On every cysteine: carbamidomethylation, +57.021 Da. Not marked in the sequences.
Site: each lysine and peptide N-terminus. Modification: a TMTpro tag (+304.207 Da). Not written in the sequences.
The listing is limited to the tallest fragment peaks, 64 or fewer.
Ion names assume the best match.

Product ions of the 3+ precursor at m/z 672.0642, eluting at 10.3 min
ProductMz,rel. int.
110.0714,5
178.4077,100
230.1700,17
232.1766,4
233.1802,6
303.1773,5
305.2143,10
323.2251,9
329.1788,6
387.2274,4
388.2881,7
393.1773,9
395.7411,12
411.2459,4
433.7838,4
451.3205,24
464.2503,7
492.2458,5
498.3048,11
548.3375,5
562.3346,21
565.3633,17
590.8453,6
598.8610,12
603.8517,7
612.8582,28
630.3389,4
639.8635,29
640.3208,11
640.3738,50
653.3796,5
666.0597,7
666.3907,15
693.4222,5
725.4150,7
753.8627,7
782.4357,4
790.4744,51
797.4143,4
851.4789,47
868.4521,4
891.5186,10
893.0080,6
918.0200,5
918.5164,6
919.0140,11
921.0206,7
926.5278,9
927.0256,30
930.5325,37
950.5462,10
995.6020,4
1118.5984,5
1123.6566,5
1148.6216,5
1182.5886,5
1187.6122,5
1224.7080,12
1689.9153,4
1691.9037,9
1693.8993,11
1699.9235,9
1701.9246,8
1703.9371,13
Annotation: 110.0714 H immonium, 305.2143 whole tag, 433.7838 b2 2+, 451.3205 y1, 498.3048 b3 2+, 562.3346 b4 2+, 666.0597 precursor-H2O 3+, 666.3907 precursor-NH3 3+, 782.4357 b7 2+, 891.5186 y4, 995.6020 b3, 1123.6566 b4, 1148.6216 y6
Top hit: KEEQRHM(+15.99)K - 90%
Molecular formula: C68[13C]21H151N19[15N]6O24S
Theoretical neutral mass: 2013.1611 Da
Precursor mass error: +4.8 ppm
Share of listed intensity explained: 15%
Source protein: Structural maintenance of chromosomes protein 1A (SMC1A, Q14683)
Residues: 854-861
Measured neutral mass: 2013.171 Da
Order not shown by the fragments: K1-E2, R5-M7

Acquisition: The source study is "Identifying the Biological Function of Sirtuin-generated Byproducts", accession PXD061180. In terms of species, the sample is from Homo sapiens. Sample details: strain: HCT116; material: cell lysate; extract: soluble fraction after 48-58 °C heat gradient; multiplexed treatments: water control, O-acetyl-ADP-ribose, ADP-ribose, nicotinamide, NAD, AMP (1 mM each). Cleavage enzyme: trypsin. The measurements used Orbitrap Fusion Lumos as the mass spectrometer and HCD for fragmentation.